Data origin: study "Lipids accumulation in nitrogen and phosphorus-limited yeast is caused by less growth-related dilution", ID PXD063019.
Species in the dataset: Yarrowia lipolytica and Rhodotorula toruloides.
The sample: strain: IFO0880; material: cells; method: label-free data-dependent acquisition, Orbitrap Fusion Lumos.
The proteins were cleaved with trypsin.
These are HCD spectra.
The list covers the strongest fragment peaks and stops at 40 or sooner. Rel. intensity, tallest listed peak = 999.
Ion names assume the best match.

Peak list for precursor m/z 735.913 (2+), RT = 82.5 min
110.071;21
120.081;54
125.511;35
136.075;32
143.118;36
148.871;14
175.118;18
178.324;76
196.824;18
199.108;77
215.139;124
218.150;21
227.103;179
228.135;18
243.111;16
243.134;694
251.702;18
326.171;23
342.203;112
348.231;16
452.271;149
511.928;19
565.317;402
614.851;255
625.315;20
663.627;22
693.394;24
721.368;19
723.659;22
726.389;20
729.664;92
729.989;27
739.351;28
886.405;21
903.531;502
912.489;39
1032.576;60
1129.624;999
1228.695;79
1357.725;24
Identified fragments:
* 218.150 = y2
* 693.394 = y6
* 903.531 = y8
* 452.271 = y8++
* 1032.576 = y9
* 1129.624 = y10
* 565.317 = y10++
* 1228.695 = y11
* 614.851 = y11++
* 243.134 = b2
* 342.203 = b3
* 215.139 = a2
* 199.108 = internal-PE-CO
* 227.103 = internal-PE
* 228.135 = internal-LN
* 326.171 = internal-EVP
* 120.081 = immonium F
Best candidate: IEVPEPLNTFIAK (99%)
Mods: none | Molecular formula: C69H111N15O20 | Calculated monoisotopic mass: 1469.8130 Da | Measured neutral mass: 1469.811 Da